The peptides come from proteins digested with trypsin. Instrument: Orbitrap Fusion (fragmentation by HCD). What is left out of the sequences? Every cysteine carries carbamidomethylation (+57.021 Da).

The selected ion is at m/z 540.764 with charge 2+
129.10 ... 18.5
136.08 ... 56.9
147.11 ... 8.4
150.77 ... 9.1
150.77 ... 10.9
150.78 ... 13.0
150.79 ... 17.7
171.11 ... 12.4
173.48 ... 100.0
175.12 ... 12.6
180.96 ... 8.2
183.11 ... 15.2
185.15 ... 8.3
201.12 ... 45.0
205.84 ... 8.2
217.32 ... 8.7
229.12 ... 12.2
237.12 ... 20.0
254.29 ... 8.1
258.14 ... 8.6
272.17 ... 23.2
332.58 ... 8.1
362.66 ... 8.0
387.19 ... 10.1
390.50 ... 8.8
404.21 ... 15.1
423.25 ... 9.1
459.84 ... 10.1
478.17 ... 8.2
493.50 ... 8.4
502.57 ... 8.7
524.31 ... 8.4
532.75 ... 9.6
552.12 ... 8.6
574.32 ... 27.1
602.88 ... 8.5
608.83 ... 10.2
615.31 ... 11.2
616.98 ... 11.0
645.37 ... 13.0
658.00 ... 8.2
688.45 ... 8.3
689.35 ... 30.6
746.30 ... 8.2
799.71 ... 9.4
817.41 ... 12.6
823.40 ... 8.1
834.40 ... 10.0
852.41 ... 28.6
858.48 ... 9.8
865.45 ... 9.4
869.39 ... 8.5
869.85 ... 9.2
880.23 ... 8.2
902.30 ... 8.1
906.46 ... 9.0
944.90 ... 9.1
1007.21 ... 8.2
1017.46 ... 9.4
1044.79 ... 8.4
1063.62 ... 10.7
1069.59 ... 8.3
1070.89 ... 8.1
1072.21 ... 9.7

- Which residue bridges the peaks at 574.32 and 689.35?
  The peaks are 115.03 apart, matching aspartate (D) with residue mass 115.03.

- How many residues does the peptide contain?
  9 residues in total.

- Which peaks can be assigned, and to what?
  y1 +K at 147.11; y3 +QE at 404.21; y5 +GI at 574.32; y6 +D at 689.35; y7 +Y at 852.41; b2 +EV at 229.12; y1-H2O at 129.10; y2-H2O at 258.14; y3-NH3 at 387.19; y7-H2O at 834.40; a2 at 201.12; imm Y at 136.08

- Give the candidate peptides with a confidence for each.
  EVYDGIQEK (prob. 99%)